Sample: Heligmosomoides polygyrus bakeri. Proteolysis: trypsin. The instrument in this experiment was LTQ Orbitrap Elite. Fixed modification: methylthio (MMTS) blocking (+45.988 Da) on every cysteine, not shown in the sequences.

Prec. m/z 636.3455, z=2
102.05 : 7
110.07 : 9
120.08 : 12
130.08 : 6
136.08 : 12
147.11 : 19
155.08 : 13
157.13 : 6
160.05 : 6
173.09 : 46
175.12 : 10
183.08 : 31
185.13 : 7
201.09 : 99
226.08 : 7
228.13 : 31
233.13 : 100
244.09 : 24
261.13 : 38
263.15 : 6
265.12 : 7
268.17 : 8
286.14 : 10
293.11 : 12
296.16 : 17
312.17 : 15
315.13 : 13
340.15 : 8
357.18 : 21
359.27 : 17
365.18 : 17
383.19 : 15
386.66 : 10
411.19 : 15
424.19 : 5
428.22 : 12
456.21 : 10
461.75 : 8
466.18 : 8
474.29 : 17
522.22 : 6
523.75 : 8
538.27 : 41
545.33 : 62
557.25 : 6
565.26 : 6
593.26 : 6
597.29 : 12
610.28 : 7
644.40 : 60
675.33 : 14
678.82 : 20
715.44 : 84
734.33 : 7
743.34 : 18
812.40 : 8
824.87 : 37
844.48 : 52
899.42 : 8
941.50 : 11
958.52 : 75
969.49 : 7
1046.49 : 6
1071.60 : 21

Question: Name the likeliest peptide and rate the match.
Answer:
1) EALNEAVADVLK	99%

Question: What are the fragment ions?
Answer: 102.05 is a1+; 130.08 is y1-NH3+; 147.11 is y1+; 157.13 is internal-AL-CO; 173.09 is a2+; 185.13 is internal-AL; 201.09 is b2+; 226.08 is internal-NE-H2O; 228.13 is internal-LN; 244.09 is internal-NE; 296.16 is b3-H2O+; 359.27 is y3+; 411.19 is b4-NH3+; 428.22 is b4+; 474.29 is y4+; 545.33 is y5+; 557.25 is b5+; 610.28 is b6-H2O+; 644.40 is y6+; 715.44 is y7+; 844.48 is y8+; 941.50 is y9-NH3+; 958.52 is y9+; 1071.60 is y10+

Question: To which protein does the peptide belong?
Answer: Ribosomal protein (HPBE_LOCUS11305, A0A183FTC7), residues 7 to 18.

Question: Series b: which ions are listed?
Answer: b2, b4 and b5.